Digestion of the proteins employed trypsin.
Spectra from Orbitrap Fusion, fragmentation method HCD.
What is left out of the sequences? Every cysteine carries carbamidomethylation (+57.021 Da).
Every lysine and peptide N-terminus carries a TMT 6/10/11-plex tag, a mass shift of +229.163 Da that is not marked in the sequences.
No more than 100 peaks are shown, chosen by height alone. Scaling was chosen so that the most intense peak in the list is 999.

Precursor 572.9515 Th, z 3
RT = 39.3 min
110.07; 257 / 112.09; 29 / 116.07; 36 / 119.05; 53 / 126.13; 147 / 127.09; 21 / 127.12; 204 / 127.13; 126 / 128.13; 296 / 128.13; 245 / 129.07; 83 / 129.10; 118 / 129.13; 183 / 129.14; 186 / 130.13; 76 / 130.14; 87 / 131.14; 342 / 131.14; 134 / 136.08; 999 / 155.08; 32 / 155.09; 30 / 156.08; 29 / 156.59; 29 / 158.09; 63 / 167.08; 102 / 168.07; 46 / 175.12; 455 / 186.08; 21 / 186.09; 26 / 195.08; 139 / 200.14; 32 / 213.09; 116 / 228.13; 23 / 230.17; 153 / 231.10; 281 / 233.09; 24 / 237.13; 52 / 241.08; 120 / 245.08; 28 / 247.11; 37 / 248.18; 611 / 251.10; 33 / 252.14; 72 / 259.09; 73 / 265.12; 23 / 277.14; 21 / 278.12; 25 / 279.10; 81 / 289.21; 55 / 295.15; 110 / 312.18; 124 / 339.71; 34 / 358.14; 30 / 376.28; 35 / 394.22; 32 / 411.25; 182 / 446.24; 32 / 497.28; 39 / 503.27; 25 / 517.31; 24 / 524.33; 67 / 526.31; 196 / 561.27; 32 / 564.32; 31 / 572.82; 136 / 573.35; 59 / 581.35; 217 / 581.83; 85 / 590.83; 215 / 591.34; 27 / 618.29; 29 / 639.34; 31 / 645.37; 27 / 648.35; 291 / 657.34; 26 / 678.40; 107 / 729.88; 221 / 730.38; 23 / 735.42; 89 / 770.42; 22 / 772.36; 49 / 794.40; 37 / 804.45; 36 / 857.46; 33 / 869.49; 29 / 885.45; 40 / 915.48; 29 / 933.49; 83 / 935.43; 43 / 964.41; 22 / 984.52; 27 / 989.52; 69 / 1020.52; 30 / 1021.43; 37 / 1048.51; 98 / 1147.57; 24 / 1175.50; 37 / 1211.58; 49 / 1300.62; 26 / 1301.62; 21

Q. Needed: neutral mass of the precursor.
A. That works out to 1715.833 Da: (m/z − 1.00728) × 3.

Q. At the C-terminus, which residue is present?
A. Arginine [R].

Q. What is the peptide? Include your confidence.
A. EEYDESGPGIVHR
Certainty: 99%
Alternatives: none

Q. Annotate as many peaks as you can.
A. H immonium 110.07, R-NH3 immonium 112.09, reporter ion 126.13, internal GP-CO 127.09, reporter ion 127.12, reporter ion 127.13, reporter ion 128.13, reporter ion 128.13, reporter ion 129.13, reporter ion 129.14, reporter ion 130.13, reporter ion 130.14, reporter ion 131.14, reporter ion 131.14, Y immonium 136.08, internal GP 155.08, y2++ 156.59, y1-NH3 158.09, y1 175.12, whole tag 230.17, internal VH 237.13, internal DE 245.08, internal YD-CO 251.10, internal YD 279.10, y2-NH3 295.15, y2 312.18, y6++ 339.71, y3-NH3 394.22, y3 411.25, y4 524.33, y5-NH3 564.32, y5 581.35, y6 678.40, y7 735.42, y8-H2O 804.45, y9-H2O 933.49, b6-H2O 964.41, b7-H2O 1021.43, y10-H2O 1048.51, b9-H2O 1175.50, y11-H2O 1211.58